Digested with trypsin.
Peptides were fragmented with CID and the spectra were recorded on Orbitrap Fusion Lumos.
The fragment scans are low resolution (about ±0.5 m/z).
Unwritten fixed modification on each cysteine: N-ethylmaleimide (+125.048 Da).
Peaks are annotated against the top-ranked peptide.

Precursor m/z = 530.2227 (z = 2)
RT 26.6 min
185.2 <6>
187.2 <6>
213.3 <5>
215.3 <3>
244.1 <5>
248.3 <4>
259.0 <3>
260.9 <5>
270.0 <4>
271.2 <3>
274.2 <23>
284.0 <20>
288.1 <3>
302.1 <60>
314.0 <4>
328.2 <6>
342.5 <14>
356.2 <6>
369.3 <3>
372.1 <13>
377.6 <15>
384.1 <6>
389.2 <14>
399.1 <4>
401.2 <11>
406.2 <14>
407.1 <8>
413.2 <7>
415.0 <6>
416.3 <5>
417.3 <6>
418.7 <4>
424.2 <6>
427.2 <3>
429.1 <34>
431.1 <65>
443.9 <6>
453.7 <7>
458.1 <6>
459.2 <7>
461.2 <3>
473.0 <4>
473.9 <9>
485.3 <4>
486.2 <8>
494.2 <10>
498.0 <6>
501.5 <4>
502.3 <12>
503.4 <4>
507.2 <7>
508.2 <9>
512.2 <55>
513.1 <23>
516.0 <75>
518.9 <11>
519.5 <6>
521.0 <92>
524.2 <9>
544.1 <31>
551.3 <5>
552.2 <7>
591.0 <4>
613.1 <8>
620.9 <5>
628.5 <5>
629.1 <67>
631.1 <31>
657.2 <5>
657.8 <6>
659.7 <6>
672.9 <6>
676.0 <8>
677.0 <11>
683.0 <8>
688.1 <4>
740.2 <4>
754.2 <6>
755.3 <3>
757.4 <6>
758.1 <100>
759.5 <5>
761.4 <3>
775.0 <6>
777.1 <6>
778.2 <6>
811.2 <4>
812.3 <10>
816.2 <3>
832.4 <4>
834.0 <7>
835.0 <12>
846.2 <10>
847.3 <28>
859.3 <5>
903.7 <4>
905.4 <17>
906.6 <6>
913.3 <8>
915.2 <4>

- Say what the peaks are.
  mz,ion
274.2,a2
284.0,b2-H2O
302.1,b2
372.1,y3
429.1,y4
431.1,b3
516.0,y5
521.0,precursor-H2O++
544.1,b4
629.1,y6
631.1,b5
688.1,b6
740.2,y7-H2O
758.1,y7

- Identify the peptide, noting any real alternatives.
  DWELSGSEH [0.99]

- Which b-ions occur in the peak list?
  b2, b3, b4, b5 and b6.

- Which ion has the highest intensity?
  m/z 758.1 corresponds to y7, i.e. the last 7 residues (ELSGSEH), charge 1+.